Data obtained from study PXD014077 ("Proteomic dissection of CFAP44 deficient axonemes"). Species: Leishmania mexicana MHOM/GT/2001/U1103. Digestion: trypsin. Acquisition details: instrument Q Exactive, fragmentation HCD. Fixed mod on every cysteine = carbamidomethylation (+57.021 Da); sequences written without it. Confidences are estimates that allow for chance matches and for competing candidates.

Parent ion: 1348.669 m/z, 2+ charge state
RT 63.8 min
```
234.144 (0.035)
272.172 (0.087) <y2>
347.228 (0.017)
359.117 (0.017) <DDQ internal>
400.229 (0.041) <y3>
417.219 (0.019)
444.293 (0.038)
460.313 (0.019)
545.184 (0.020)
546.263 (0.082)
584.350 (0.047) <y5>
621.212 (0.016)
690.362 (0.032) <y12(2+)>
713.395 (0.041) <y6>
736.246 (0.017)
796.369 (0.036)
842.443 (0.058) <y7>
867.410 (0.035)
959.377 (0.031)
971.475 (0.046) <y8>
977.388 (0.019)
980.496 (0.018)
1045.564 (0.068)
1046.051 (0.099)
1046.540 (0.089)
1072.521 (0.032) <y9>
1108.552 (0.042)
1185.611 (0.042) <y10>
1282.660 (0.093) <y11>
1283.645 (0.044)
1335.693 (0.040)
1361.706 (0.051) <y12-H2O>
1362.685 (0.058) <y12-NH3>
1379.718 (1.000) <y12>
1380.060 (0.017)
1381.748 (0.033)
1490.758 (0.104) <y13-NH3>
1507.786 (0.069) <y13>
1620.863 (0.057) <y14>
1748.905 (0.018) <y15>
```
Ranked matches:
  LVFGDGEDDQLQPPLTEEEALQPR	0.90
Modifications: none
Formula: C117H182N30O43
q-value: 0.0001
Protein's organism: Leishmania mexicana